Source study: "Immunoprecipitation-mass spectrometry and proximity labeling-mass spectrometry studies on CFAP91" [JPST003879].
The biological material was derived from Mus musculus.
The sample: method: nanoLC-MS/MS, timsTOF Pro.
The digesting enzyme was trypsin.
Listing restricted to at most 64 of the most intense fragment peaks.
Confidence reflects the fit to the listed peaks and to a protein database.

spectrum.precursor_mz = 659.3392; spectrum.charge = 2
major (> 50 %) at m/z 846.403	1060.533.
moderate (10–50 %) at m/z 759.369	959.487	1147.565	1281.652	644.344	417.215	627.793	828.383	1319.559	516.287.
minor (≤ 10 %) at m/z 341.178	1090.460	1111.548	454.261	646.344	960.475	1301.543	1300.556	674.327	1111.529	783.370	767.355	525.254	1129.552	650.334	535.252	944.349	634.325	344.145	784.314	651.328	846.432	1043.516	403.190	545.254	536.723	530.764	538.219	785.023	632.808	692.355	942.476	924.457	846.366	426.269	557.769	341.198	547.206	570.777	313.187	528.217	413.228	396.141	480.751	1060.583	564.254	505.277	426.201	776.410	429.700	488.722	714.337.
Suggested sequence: [Carbamidomethyl]-LSTLSDQVNQR (0.85)
Elemental formula: C53H92N18O21; Share of listed intensity explained: 65%; Cleavages seen: 8 of 10; Protein: Unconventional myosin-XVIIIa (Myo18a, Q9JMH9); Location: 1632-1642
Peak identities: [(341.18, "b(3)-H2O"), (417.22, "y(3)"), (454.26, "b(4)-H2O"), (516.29, "y(4)"), (530.76, "y(9)(2+)"), (644.34, "y(5)"), (650.33, "precursor-H2O(2+)"), (674.33, "b(6)"), (759.37, "y(6)"), (828.38, "y(7)-H2O"), (846.40, "y(7)"), (959.49, "y(8)"), (1043.52, "y(9)-NH3"), (1060.53, "y(9)"), (1129.55, "y(10)-H2O"), (1147.57, "y(10)")]